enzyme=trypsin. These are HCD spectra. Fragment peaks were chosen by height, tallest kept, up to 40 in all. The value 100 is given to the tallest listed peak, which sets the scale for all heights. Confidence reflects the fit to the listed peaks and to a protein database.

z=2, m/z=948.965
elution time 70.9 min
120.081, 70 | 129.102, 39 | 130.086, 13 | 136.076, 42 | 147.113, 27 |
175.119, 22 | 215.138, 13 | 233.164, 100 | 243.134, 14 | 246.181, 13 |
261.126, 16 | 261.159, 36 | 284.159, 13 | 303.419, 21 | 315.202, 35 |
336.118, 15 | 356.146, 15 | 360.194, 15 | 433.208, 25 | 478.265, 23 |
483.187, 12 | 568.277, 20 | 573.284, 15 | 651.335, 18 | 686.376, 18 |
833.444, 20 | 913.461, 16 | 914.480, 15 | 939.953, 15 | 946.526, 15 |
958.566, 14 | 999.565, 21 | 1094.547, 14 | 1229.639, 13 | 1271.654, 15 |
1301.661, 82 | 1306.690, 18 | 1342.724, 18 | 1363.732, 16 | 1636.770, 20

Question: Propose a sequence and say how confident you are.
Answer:
- FIGDYPEELFIEEPAK - near certain

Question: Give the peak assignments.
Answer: 233.164 -> a2; 1301.661 -> y11; 120.081 -> Imm-F; 136.076 -> Imm-Y; 129.102 -> y1-H2O; 261.159 -> b2; 315.202 -> y3; 147.113 -> y1; 433.208 -> b4; 1636.770 -> y14; 833.444 -> y7; 651.335 -> y11++; 686.376 -> y6; 261.126 -> YP internal; 356.146 -> PEE internal; 939.953 -> parent-H2O++; 336.118 -> GDY internal; 573.284 -> y5; 946.526 -> y8; 243.134 -> EL internal; 215.138 -> EL-CO internal; 130.086 -> y1-NH3

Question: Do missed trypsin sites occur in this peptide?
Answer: None present.